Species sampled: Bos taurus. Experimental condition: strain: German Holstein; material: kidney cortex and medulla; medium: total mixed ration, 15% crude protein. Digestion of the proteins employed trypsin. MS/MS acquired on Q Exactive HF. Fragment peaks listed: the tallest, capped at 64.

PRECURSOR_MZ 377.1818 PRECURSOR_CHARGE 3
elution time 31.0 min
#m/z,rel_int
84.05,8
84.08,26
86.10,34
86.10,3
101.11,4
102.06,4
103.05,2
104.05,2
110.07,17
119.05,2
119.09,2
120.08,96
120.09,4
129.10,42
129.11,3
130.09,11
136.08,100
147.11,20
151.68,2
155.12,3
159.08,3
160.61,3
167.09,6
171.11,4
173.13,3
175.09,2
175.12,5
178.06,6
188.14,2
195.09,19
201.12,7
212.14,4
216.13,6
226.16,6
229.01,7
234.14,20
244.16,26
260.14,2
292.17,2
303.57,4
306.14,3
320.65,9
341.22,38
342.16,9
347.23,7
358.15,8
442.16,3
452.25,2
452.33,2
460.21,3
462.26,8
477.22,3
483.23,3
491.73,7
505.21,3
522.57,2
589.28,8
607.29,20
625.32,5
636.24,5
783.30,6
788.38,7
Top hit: FGHYYDISK (99%)
Elemental formula: C54H72N12O15; Monoisotopic mass: 1128.5240 Da; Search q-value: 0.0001; Protein match: Elongator complex protein 4 (ELP4, Q2TBH6); Location: 179-187; Measured neutral mass: 1128.524 Da; Residues the ladder does not order: G2-H3
Identified fragments:
m/z 147.11: y1
m/z 234.14: y2
m/z 347.23: y3
m/z 462.26: y4
m/z 625.32: y5
m/z 788.38: y6
m/z 491.73: y8(2+)
m/z 342.16: b3
m/z 505.21: b4
m/z 783.30: b6
m/z 129.10: y1-H2O
m/z 130.09: y1-NH3
m/z 216.13: y2-H2O
m/z 483.23: y8-NH3(2+)
m/z 477.22: a4
m/z 167.09: internal GH-CO
m/z 173.13: internal IS-CO
m/z 195.09: internal GH
m/z 201.12: internal IS
m/z 358.15: internal GHY
m/z 442.16: internal YYD
m/z 84.08: immonium K-NH3
m/z 86.10: immonium L/I
m/z 101.11: immonium K
m/z 110.07: immonium H
m/z 120.08: immonium F
m/z 136.08: immonium Y